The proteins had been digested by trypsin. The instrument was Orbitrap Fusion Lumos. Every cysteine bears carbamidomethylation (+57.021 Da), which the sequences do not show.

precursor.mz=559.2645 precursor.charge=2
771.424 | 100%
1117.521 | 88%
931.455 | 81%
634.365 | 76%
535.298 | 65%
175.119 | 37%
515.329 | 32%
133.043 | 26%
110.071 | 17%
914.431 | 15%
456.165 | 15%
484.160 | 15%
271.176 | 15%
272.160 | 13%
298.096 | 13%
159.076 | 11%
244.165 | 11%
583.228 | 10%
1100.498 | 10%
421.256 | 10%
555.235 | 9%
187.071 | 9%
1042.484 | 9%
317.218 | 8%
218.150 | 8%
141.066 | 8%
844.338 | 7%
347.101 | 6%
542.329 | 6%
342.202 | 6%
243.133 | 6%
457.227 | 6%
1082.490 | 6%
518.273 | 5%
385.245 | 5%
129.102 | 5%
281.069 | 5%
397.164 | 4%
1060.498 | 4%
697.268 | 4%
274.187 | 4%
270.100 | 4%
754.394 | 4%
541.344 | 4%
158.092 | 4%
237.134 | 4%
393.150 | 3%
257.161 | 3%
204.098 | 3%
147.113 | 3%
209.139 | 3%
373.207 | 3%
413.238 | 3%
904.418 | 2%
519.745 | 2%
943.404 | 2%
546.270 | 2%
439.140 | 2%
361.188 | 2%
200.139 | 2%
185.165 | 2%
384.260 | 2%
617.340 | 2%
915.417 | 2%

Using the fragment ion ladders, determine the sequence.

From precursor m/z 559.2645 and charge 2+, the neutral mass comes to 1116.514 Da.

Start at 19.018 (water plus a proton) and follow the y series from the C-terminus:
y1 175.119: +156.101 = R
y2 274.187: +99.068 = V
y3 421.256: +147.069 = F
y4 535.298: +114.042 = N
y5 634.365: +99.067 = V
y6 771.424: +137.059 = H
y7 931.455: +160.031 = C(+57.02)
y8 1060.498: +129.043 = E
The last y ion falls 57.02 short of MH+, which corresponds to G

We read the b series from the N-terminus, starting from a proton (1.007):
b ion 187.071: +186.064 = a gap (could be W, or A + D, or E + G, in either order)
b ion 347.101: +160.030 = C(+57.02)
b ion 484.160: +137.059 = H
b ion 583.228: +99.068 = V
b ion 697.268: +114.040 = N
b ion 844.338: +147.070 = F
b ion 943.404: +99.066 = V
Mass difference, last b ion to MH+ minus H2O: 156.11 = R

The matching sequence is GECHVNFVR, which has a calculated mass of 1116.513 Da.

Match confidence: 99%
Peak identities: imm(H) = 110.07; imm(C(cam)) = 133.04; y1-NH3 = 158.09; a2 = 159.08; y1 = 175.12; b2 = 187.07; internal HV-CO = 209.14; internal HV = 237.13; y2-NH3 = 257.16; internal CH-CO = 270.10; y2 = 274.19; internal CH = 298.10; b3 = 347.10; internal VNF = 361.19; internal CHV = 397.16; y3 = 421.26; a4 = 456.17; b4 = 484.16; y4-NH3 = 518.27; y4 = 535.30; a5 = 555.24; b5 = 583.23; y5-NH3 = 617.34; y5 = 634.37; b6 = 697.27; y6-NH3 = 754.39; y6 = 771.42; b7 = 844.34; y7-NH3 = 914.43; a8 = 915.42; y7 = 931.46; b8 = 943.40; y8-H2O = 1042.48; y8 = 1060.50; prec = 1117.52